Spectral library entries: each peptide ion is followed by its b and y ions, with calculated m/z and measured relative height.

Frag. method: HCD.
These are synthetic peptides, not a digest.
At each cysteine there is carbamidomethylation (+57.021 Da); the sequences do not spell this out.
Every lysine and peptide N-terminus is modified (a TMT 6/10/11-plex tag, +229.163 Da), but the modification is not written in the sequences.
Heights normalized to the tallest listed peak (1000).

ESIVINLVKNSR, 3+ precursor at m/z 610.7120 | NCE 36
658.40,1000 b4
559.33,620 b3
736.46,530 y11++
885.52,490 b6
828.51,480 b11++
175.12,420 y1
771.48,410 b5
1059.65,320 y7
359.21,260 b1
446.24,230 b2
1172.73,220 y8
636.40,210 y9++
727.97,210 b9++
733.45,210 y4
784.99,190 b10++
832.52,180 y5
586.87,160 y8++
945.60,160 y6
1271.80,150 y9
530.33,140 y7++
692.95,140 y10++
998.61,140 b7
473.31,100 y6++
1097.68,90 b8
262.15,80 y2
376.19,80 y3
416.76,70 y5++
367.23,50 y4++

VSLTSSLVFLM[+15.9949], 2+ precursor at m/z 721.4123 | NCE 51
166.05,1000 y1
529.35,820 b3
416.27,810 b2
804.47,650 b6
717.43,610 b5
630.40,570 b4
329.24,480 b1
279.14,230 y2
917.55,90 b7

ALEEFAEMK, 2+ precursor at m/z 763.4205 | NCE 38
301.21,1000 b1
376.28,730 y1
672.38,680 b4
507.32,620 y2
543.33,590 b3
414.29,550 b2
707.40,380 y4
819.45,380 b5
1019.52,380 b7
636.36,330 y3
890.48,300 b6
854.46,270 y5
983.51,200 y6
1112.55,130 y7
1225.63,130 y8
1150.57,100 b8

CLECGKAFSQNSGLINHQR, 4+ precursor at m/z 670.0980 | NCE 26
639.34,1000 b7++
175.12,875 y1
554.28,729 y4
667.36,708 y5
712.88,646 b8++
603.82,635 b6++
837.47,490 y7
820.42,458 b10++
756.39,438 b9++
949.47,427 b13++
924.50,385 y8
1038.54,312 y9
440.24,292 y3
632.33,292 b3
877.44,271 b11++
503.28,250 b2
780.45,219 y6
303.18,198 y2
390.20,177 b1
920.96,135 b12++
1006.01,115 b14++
1166.60,104 y10
277.64,94 y4++
1119.57,94 b16++
334.19,83 y5++
419.24,62 y7++
390.73,52 y6++
462.75,42 y8++

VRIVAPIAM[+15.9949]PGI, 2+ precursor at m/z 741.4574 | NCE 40
286.18,1000 y3
525.36,1000 b8++
489.84,610 b7++
433.29,560 b6++
1049.70,380 b8
598.87,170 b9++
768.53,170 b5
978.67,150 b7
485.34,80 b2
189.12,70 y2
697.49,60 b4
1196.74,60 b9
329.24,40 b1
865.58,40 b6
433.21,30 y4
598.42,20 b3
132.10,10 y1